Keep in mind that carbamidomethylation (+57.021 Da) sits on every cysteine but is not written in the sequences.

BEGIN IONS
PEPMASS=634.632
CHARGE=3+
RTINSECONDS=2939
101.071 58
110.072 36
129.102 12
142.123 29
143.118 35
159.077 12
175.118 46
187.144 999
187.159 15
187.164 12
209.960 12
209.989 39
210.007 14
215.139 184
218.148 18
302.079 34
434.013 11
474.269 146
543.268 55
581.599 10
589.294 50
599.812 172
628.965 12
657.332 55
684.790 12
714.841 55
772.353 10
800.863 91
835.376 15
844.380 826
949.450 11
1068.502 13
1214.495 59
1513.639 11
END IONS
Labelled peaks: 175.118 is y1 +R, 474.269 is y4 +IGE, 589.294 is y5 +D, 543.268 is y9^2, 599.812 is y10^2 +L, 657.332 is y11^2 +D, 714.841 is y12^2 +D, 772.353 is y13^2 +D, 800.863 is y14^2 +G, 844.380 is y15^2 +S, 215.139 is b2 +TI, 1068.502 is y9-NH3, 835.376 is y15-H2O^2, 187.144 is a2, 101.071 is immonium Q
Top candidate: TISGDDDLPQRDDIGER
Conf.: 99%
PTMs: none; Share of listed intensity explained: 88%; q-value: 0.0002; Measured neutral mass: 1900.874 Da; Order not shown by the fragments: T1-I2, P9-D12, I14-E16

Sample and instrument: Sample: Arabidopsis thaliana. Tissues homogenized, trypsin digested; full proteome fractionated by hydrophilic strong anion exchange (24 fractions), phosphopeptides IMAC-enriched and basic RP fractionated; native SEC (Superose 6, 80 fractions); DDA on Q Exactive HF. Conditions of this sample: strain: Columbia-0; genotype: wild type. Digestion: trypsin. Peptides were fragmented with HCD and the spectra were recorded on Q Exactive HF.